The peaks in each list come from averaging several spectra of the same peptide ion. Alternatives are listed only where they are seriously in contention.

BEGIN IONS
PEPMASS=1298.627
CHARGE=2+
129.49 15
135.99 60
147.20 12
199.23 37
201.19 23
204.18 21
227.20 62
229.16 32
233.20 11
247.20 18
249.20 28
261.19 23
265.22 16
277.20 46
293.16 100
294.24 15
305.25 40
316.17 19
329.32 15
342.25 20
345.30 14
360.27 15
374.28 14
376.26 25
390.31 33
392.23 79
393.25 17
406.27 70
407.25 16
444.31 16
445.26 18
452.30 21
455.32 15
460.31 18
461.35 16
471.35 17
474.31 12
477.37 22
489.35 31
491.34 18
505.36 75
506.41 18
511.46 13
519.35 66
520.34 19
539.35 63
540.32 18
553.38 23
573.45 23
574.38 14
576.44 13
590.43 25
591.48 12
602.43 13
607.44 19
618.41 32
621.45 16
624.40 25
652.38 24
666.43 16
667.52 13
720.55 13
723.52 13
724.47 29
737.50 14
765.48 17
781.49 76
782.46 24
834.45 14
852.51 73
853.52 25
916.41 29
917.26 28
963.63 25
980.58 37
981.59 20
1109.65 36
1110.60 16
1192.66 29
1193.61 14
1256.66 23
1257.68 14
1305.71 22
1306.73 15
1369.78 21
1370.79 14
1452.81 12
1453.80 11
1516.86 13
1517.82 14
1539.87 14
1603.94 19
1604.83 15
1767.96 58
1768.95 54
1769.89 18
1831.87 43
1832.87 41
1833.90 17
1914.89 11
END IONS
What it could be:
1) ILYEVFPMSFLM[Oxidation]EQAGGQSFTGK (confidence 99%)
Share of listed intensity explained: 44%
Bonds covered: 19 of 22
Order not shown by the fragments: P7-M8, G17-Q18
Peaks accounted for: 135.99 is imm(Y), 147.20 is y1, 199.23 is a2, 204.18 is y2, 227.20 is b2, 305.25 is y3, 390.31 is b3, 452.30 is y4, 491.34 is a4, 519.35 is b4, 520.34 is b4 M+1, 539.35 is y5, 540.32 is y5 M+1, 590.43 is a5, 618.41 is b5, 724.47 is y7, 737.50 is a6, 765.48 is b6, 781.49 is y8, 782.46 is y8 M+1, 834.45 is y9-H2O or a7, 852.51 is y9, 853.52 is y9 M+1, 916.41 is y17 2+, 980.58 is y10, 981.59 is y10 M+1, 1109.65 is y11, 1110.60 is y11 M+1, 1256.66 is y12, 1257.68 is y12 M+1, 1369.78 is y13, 1370.79 is y13 M+1, 1516.86 is y14, 1517.82 is y14 M+1, 1603.94 is y15, 1604.83 is y15 M+1, 1831.87 is y17, 1832.87 is y17 M+1

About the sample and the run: This one is from Zea mays. Frag. method: HCD. Fragments were measured at unit resolution, so match them within 0.5 m/z.